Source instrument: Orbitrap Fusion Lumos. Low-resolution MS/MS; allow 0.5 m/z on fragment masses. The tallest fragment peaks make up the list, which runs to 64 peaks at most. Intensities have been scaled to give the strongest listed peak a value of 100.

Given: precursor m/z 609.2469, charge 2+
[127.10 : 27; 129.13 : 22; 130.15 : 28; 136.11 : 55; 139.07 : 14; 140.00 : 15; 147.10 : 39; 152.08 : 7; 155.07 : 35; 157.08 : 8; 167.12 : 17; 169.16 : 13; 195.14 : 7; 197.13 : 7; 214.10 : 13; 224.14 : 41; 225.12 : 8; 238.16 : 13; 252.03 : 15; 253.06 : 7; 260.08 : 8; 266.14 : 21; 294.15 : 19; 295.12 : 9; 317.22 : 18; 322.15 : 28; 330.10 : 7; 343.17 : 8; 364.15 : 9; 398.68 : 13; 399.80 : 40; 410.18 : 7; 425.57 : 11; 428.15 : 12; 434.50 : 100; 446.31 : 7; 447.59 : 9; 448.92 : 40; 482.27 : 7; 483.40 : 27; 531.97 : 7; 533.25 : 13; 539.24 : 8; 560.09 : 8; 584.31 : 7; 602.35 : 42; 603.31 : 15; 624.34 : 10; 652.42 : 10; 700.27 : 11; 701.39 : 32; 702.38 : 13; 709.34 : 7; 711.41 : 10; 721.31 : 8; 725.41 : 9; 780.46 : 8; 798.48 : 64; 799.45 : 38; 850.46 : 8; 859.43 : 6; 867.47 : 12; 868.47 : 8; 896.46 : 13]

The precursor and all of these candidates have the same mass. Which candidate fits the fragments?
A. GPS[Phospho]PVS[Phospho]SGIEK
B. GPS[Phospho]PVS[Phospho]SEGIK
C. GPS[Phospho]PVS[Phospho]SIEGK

B

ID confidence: 90%
Other candidates: GPS[Phospho]PVSS[Phospho]EGIK 10%
Annotation under the best match:
127.10  a2
129.13  y1-H2O
147.10  y1
155.07  b2
224.14  b3-H3PO4
260.08  y2
294.15  a3
317.22  y3
322.15  b3
399.80  y8-H3PO4 2+
446.31  y4
448.92  y8 2+
483.40  y9-H3PO4 2+
533.25  y5
602.35  y6-H3PO4
603.31  y6-H3PO4 iso1
700.27  y6
701.39  y7-H3PO4
702.38  y7-H3PO4 iso1
798.48  y8-H3PO4
896.46  y8